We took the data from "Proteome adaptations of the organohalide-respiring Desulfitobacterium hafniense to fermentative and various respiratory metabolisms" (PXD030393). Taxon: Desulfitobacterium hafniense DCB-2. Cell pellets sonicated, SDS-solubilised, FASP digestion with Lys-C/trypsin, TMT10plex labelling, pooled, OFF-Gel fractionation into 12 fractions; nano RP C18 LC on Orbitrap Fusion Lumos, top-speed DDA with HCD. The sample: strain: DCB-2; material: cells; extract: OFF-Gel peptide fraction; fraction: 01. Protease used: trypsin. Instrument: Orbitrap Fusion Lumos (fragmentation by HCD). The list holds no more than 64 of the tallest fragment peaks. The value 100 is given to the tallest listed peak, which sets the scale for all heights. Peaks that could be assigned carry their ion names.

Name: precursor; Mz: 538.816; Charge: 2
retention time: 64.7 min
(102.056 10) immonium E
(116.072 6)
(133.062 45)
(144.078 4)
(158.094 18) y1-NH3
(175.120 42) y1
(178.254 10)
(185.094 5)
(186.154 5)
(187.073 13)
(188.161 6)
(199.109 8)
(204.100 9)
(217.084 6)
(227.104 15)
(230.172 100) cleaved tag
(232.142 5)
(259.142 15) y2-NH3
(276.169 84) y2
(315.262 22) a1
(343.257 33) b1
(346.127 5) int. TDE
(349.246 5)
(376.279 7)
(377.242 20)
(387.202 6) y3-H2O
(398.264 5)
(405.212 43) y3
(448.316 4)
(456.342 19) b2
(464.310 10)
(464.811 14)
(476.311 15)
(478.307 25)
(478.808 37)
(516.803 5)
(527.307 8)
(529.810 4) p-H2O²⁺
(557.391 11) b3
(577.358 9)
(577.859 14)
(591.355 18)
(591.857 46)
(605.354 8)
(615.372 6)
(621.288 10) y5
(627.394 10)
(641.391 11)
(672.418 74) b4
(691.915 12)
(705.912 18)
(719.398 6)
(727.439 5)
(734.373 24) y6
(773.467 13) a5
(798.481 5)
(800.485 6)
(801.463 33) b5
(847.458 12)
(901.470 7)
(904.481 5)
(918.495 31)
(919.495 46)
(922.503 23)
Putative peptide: [TMT6plex]-IITDETR (confident)
Mods: a TMT 6/10/11-plex tag on the N-terminus
Chemical formula: C43[13C]4H82N11[15N]O16
Theoretical neutral mass: 1075.6076 Da
Intensity explained: 49%
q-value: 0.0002
Organism: Desulfitobacterium hafniense
Stretches of unproven order: none